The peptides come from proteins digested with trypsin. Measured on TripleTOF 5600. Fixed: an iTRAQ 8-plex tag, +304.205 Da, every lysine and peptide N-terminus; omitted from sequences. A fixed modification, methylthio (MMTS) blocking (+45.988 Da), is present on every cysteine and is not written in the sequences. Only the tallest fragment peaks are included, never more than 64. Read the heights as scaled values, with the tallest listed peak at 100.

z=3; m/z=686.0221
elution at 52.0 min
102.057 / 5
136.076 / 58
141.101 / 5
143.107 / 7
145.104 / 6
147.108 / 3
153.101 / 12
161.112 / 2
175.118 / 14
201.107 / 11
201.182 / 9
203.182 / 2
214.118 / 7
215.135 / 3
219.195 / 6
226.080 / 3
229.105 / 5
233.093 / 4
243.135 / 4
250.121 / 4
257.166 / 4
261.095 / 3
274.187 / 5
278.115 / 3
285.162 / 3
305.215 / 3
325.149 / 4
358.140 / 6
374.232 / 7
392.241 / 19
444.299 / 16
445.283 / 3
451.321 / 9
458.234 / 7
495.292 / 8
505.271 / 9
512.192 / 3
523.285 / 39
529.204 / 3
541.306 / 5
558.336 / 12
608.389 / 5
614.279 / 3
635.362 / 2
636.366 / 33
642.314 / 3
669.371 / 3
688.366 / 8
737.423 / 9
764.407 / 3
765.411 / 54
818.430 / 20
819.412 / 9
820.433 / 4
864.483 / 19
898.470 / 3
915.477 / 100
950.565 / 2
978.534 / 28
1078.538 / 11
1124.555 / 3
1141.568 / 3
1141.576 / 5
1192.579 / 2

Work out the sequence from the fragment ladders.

The precursor appears at m/z 686.0221 with charge 3+; its neutral mass is 2055.044 Da.

The y series goes from the C-terminus, and its starting value is water plus a proton (19.018):
y1 175.118: +156.100 = R
y2 274.187: +99.069 = V
y4 444.299: +170.112 = a gap (could be A + V, or G + L/I, in either order)
y5 558.336: +114.037 = N
y7 818.430: +260.094 = a gap (could be E + M, in either order)
y8 915.477: +97.047 = P
y9 1078.538: +163.061 = Y
y10 1192.579: +114.041 = N
Gap between the last y ion and the whole peptide (MH+): 863.47 = an unresolved gap

Take a proton (1.007) as the start and read the b series from the N-terminus:
b1 392.241: +391.234 = S with the terminal +304.21
b2 523.285: +131.044 = M
b3 636.366: +113.081 = L/I
b4 765.411: +129.045 = E
b5 864.483: +99.072 = V
b6 978.534: +114.051 = N

These singly charged ions give only part of the sequence: SMLEVNYP[260.094 Da]N[170.112 Da]VR. L = Leu or Ile.

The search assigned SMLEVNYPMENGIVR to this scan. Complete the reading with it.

260.094 Da is ME, whose residues add up to 260.083.
170.112 Da is GI, whose residues add up to 170.106.
Calculated mass 2055.044 Da; observed 2055.044 Da.

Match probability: 0.99
Peak assignments: 136.076 (immonium Y); 175.118 (y1); 214.118 (internal VN); 243.135 (internal LE); 250.121 (internal NY-CO); 257.166 (y2-NH3); 274.187 (y2); 278.115 (internal NY); 305.215 (cleaved tag); 392.241 (b1); 444.299 (y4); 458.234 (y8++); 495.292 (a2); 505.271 (b2-H2O); 523.285 (b2); 529.204 (internal PMENG); 541.306 (y5-NH3); 558.336 (y5); 636.366 (b3); 669.371 (y6-H2O); 765.411 (b4); 818.430 (y7); 864.483 (b5); 915.477 (y8); 978.534 (b6); 1078.538 (y9); 1124.555 (b7-NH3); 1141.576 (b7); 1192.579 (y10)